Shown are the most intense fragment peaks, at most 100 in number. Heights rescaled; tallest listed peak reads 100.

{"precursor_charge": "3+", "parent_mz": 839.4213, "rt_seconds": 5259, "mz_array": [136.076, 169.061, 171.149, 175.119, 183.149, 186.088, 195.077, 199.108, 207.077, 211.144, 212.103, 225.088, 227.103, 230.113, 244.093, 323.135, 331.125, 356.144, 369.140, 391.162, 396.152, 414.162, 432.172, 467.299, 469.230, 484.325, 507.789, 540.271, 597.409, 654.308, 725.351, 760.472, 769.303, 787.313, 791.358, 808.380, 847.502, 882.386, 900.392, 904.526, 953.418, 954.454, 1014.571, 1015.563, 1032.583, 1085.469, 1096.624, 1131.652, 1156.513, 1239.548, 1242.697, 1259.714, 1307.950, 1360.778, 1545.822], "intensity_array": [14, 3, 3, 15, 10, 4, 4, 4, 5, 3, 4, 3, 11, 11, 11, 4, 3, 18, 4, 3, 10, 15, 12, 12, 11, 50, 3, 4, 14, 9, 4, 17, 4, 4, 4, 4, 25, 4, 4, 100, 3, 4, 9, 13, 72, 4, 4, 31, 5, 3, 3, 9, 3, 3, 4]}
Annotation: 175.119 [y1 +R] | 484.325 [y4 +PIV] | 597.409 [y5 +L] | 760.472 [y6 +Y] | 847.502 [y7 +S] | 904.526 [y8 +G] | 1032.583 [y9 +Q] | 1131.652 [y10 +V] | 1259.714 [y11 +Q] | 244.093 [b3 +AGD] | 331.125 [b4 +S] | 432.172 [b5 +T] | 787.313 [b8 +PEE] | 900.392 [b9 +L] | 1085.469 [b11 +AN] | 1156.513 [b12 +A] | 467.299 [y4-NH3] | 1014.571 [y9-H2O] | 1015.563 [y9-NH3] | 507.789 [y9-H2O²⁺] | 414.162 [b5-H2O] | 769.303 [b8-H2O] | 882.386 [b9-H2O] | 953.418 [b10-H2O] | 1239.548 [b13-H2O] | 183.149 [int. LP-CO] | 186.088 [int. AN] | 199.108 [int. TP] | 211.144 [int. LP] | 212.103 [int. TQ-H2O] | 227.103 [int. PE] | 230.113 [int. TQ] | 356.144 [int. PEE] | 469.230 [int. PEEL] | 540.271 [int. PEELA] | 654.308 [int. PEELAN] | 136.076 [imm. Y]
Best candidate: AGDSTPEELANATQVQGSYLPIVR - good, 90%
Elemental formula: C108H174N30O39
Precursor error: -5.3 ppm
Share of listed intensity explained: 88%
Backbone bonds with an ion: 16 of 23
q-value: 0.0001
Taxon: Cajanus cajan
Precursor neutral mass: 2515.242 Da

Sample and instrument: Taxonomy: Cajanus cajan. Sample details: material: leaf. Proteolytic enzyme: trypsin. Source instrument: Q Exactive HF.